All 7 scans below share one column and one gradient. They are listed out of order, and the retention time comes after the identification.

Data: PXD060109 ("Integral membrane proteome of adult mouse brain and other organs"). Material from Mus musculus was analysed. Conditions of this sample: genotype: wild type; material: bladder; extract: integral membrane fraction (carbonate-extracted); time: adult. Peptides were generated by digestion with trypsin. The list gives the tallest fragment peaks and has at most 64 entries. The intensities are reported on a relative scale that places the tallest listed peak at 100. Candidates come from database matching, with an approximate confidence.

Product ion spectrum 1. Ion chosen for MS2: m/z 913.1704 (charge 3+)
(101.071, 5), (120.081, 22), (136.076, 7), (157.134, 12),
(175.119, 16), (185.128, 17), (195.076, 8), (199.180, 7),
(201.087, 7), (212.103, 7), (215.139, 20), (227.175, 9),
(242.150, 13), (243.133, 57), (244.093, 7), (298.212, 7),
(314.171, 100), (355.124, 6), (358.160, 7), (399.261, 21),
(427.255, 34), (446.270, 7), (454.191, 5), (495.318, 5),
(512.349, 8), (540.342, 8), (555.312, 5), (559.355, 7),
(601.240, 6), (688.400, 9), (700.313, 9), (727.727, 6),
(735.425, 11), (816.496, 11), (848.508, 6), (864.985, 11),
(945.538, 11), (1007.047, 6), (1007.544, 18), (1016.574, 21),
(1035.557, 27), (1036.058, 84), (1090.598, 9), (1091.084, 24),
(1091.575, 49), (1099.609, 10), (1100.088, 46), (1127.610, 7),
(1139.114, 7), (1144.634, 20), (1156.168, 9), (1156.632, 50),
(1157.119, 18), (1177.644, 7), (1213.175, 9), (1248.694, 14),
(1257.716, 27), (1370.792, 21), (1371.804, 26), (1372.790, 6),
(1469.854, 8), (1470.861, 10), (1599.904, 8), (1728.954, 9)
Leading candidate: LEALLQGGEVEEVILQAEKELSLAR
Estimated probability: 99%
Identified fragments: y1 +R 175.119, y4 +SLA 446.270, y5 +L 559.355, y6 +E 688.400, y7 +K 816.496, y8 +E 945.538, y9 +A 1016.574, y10 +Q 1144.634, y11 +L 1257.716, y12 +I 1370.792, y13 +V 1469.854, y18++ 1007.047, y19++ +G 1035.557, b2 +LE 243.133, b3 +A 314.171, b4 +L 427.255, b5 +L 540.342, y10-NH3 1127.610, y20-NH3++ 1091.084, a2 215.139, a4 399.261, internal AL-CO 157.134, internal AL 185.128, internal LL-CO 199.180, internal EA 201.087, internal LL 227.175, internal LQ 242.150, internal GGE 244.093, internal ALL 298.212, internal EVE 358.160, immonium Q 101.071, y12 13C 1371.804, y13 13C 1470.861
Retention time: 143.9 min

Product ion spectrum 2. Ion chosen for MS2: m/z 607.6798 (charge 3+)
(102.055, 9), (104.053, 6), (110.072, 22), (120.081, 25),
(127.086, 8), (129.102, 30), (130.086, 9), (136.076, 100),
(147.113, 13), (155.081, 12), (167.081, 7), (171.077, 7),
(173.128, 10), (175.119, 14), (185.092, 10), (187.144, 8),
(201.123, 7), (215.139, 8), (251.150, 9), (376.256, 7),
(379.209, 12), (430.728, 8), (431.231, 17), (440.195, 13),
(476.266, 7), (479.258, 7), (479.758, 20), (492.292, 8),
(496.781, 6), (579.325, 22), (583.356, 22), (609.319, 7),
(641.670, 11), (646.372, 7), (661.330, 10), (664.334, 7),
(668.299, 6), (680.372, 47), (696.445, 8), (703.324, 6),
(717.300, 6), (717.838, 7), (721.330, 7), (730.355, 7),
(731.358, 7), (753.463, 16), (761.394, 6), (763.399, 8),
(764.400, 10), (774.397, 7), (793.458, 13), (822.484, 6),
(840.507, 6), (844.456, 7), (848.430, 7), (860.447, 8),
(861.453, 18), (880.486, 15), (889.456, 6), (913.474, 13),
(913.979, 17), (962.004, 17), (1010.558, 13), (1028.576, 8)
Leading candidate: RLIAELGSTSITSLGFR
Estimated probability: 99%
Identified fragments: y1 +R 175.119, y3 +GF 379.209, y4 +L 492.292, y5 +S 579.325, y6 +T 680.372, y7 +I 793.458, y8 +S 880.486, b5 583.356, b6 +L 696.445, b7 +G 753.463, b10 +STS 1028.576, b2-NH3++ 127.086, b8-H2O 822.484, b10-H2O 1010.558, immonium E 102.055, immonium F 120.081
Retention time: 115.3 min

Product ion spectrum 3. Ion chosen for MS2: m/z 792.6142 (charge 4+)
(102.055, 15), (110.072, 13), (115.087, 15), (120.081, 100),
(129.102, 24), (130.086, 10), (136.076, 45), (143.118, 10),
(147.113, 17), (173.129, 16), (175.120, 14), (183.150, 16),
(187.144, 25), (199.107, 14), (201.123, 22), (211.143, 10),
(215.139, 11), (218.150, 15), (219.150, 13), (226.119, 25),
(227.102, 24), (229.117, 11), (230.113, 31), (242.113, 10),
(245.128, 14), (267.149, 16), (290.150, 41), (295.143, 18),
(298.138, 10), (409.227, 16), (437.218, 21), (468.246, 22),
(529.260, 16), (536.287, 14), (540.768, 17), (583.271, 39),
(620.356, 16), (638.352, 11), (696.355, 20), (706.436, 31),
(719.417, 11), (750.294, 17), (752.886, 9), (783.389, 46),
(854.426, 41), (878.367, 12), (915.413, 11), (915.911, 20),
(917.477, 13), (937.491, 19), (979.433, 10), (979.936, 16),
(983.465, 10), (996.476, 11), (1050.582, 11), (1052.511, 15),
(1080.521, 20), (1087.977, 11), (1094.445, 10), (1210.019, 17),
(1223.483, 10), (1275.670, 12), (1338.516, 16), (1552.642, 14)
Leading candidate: AAFFVTLDESEQGYREEDPEASIDSYAK
Estimated probability: 99%
Identified fragments: y1 +K 147.113, y2 +A 218.150, y4 +SY 468.246, y5 +D 583.271, y6 +I 696.355, y7 +S 783.389, y8 +A 854.426, y9 +E 983.465, y10 +P 1080.521, y10++ 540.768, y16++ 915.413, b3 +AAF 290.150, b4 +F 437.218, b5 +V 536.287, y1-H2O 129.102, y1-NH3 130.086, y2-NH3 201.123, a2 115.087, a4 409.227, internal TL-CO 187.144, internal PE-CO 199.107, internal TL 215.139, internal PE 227.102, internal LD 229.117, internal FF-CO 267.149, internal FF 295.143, internal PEA 298.138, immonium E 102.055, immonium F 120.081, immonium Y 136.076, y16++ 13C 915.911
Retention time: 121.3 min

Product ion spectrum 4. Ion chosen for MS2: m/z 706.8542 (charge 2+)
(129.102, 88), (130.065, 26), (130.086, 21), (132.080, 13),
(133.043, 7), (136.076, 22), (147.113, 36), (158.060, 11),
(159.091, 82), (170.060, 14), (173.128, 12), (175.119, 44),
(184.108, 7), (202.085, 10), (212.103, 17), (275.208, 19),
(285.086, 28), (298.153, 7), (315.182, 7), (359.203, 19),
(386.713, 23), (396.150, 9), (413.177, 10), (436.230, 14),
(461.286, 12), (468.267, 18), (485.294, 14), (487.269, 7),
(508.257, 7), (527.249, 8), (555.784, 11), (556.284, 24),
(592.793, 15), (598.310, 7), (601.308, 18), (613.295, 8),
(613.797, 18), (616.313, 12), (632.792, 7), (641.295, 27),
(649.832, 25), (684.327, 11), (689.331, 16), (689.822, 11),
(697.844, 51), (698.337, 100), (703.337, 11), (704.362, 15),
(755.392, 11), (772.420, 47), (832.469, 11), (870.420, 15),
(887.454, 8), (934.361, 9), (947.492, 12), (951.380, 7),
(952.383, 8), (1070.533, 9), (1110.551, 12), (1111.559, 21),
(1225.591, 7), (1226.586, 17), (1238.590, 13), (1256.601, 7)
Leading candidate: NPNSIDTWPGRR
Estimated probability: 99%
Identified fragments: y1 +R 175.119, y4 +PGR 485.294, y6 +TW 772.420, y6++ 386.713, y7 +D 887.454, y10++ +NSI 601.308, y11++ +P 649.832, b2 +NP 212.103, b4 +NS 413.177, b6 +ID 641.295, b11 1238.590, y4-NH3 468.267, y6-NH3 755.392, y7-NH3 870.420, y9-NH3 1070.533, y10-NH3++ 592.793, b4-NH3 396.150, b5-H2O 508.257, a2 184.108, a3 298.153, a6 613.295, prec-H2O++ 697.844, prec-NH3++ 698.337, internal PNSID 527.249, immonium W 159.091
Apparently also in the isolation window: WDYDKNEWKK, charge 2, m/z 706.34; its peaks: y1 147.113, y2 275.208, y3 461.286, y6 832.469, y7 947.492, b7 951.380, y8 1110.551, y9 1225.591
Retention time: 58.9 min

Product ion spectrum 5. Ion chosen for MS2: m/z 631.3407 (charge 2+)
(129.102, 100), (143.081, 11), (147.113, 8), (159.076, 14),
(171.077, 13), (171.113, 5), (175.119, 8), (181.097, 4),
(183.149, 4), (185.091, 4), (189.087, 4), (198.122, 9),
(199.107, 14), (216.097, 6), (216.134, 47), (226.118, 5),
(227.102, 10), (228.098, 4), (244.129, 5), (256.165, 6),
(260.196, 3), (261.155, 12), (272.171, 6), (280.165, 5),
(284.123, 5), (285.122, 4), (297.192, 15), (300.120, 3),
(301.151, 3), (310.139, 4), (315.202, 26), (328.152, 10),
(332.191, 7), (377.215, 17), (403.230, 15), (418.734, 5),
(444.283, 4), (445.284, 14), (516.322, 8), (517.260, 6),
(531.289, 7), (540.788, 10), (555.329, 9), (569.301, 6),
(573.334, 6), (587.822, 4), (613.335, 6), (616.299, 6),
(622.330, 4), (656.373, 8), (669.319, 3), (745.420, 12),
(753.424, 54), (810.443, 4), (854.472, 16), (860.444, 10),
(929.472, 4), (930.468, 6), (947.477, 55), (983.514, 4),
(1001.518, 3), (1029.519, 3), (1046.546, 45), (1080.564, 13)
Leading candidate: SKVSDLTQAANK
Estimated probability: 99%
Identified fragments: y1 +K 147.113, y2 +N 261.155, y3 +A 332.191, y4 +A 403.230, y5 +Q 531.289, y7 +LT 745.420, y8 +D 860.444, y9 +S 947.477, y10 +V 1046.546, y11++ +K 587.822, b2 +SK 216.134, b3 +V 315.202, b5 +SD 517.260, b10 1001.518, y1-H2O 129.102, y2-NH3 244.129, y9-H2O 929.472, y10-NH3 1029.519, b2-H2O 198.122, b2-NH3 199.107, b3-H2O 297.192, b10-H2O 983.514, prec-H2O++ 622.330, internal AA 143.081, internal TQA 301.151
Retention time: 44.4 min

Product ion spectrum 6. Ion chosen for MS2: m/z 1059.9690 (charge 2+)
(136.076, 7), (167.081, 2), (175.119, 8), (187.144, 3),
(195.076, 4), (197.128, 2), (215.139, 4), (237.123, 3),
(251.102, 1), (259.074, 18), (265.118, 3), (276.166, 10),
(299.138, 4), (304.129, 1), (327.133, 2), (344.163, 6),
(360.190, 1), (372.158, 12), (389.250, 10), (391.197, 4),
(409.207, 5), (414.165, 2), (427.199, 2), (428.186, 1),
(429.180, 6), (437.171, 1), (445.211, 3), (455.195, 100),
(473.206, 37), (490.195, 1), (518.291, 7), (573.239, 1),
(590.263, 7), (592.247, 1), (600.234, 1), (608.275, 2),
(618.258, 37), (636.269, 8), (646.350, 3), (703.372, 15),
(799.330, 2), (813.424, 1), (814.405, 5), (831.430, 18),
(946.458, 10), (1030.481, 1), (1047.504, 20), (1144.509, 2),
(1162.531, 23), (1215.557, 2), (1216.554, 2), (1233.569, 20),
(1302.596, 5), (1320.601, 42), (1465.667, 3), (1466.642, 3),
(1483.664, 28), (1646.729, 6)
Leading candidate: (-17.03)-QM(+15.99)LTYYSADTDQGQELTR
Estimated probability: 99%
Identified fragments: y1 +R 175.119, y2 +T 276.166, y3 +L 389.250, y4 +E 518.291, y5 +Q 646.350, y6 +G 703.372, y7 +Q 831.430, y8 +D 946.458, y9 +T 1047.504, y10 +D 1162.531, y11 +A 1233.569, y12 +S 1320.601, y13 +Y 1483.664, y14 +Y 1646.729, b2 +(-17.03)-QM(+15.99) 259.074, b3 +L 372.158, b4 +T 473.206, b5 +Y 636.269, b6 +Y 799.330, y7-H2O 813.424, y7-NH3 814.405, y9-NH3 1030.481, y11-H2O 1215.557, y12-H2O 1302.596, y13-NH3 1466.642, b2-CH4SO 195.076, b4-CH4SO 409.207, b4-H2O 455.195, b5-H2O 618.258, a3 344.163, a4 445.211, a5 608.275, internal LT-CO 187.144, internal LT-H2O 197.128, internal LT 215.139, internal TY-CO 237.123, internal YS 251.102, internal TY 265.118, internal YY-CO 299.138, internal YY 327.133, internal YYS 414.165, immonium Y 136.076, y11-H2O 13C 1216.554
Retention time: 92.3 min

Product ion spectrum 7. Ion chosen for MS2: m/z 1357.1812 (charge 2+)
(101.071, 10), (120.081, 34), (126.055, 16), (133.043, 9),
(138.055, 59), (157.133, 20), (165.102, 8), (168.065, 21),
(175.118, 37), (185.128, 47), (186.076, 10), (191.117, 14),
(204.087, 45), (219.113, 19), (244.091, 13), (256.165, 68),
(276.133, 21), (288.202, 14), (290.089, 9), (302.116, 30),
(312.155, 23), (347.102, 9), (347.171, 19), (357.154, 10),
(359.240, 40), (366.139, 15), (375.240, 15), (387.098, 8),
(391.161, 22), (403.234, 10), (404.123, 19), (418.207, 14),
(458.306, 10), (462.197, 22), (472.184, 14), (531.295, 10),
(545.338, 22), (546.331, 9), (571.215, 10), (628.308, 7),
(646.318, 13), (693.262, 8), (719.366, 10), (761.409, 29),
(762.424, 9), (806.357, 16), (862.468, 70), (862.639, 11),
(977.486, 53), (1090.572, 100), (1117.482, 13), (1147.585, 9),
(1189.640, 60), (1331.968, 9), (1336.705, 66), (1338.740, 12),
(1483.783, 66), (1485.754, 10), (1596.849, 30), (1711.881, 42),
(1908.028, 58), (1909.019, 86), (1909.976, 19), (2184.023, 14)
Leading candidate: AIAFQDC(+57.02)PVDLFFVLDTSESVALR
Estimated probability: 99%
Identified fragments: y1 +R 175.118, y2 +L 288.202, y3 +A 359.240, y4 +V 458.306, y5 +S 545.338, y7 +SE 761.409, y8 +T 862.468, y9 +D 977.486, y10 +L 1090.572, y11 +V 1189.640, y12 +F 1336.705, y13 +F 1483.783, y14 +L 1596.849, y15 +D 1711.881, y17 +PV 1908.028, b2 +AI 185.128, b3 +A 256.165, b4 +F 403.234, b5 +Q 531.295, b6 +D 646.318, b7 +C(+57.02) 806.357, b10 +PVD 1117.482, b6-H2O 628.308, a2 157.133, a4 375.240, internal AF-CO 191.117, internal AF 219.113, internal QD 244.091, internal FQ 276.133, internal PVD 312.155, internal AFQ 347.171, internal FQD 391.161, internal QDC(+57.02) 404.123, internal AFQD 462.197, internal DC(+57.02)PV 472.184, immonium Q 101.071, immonium F 120.081, immonium C(cam) 133.043, y17 13C 1909.019
Retention time: 144.0 min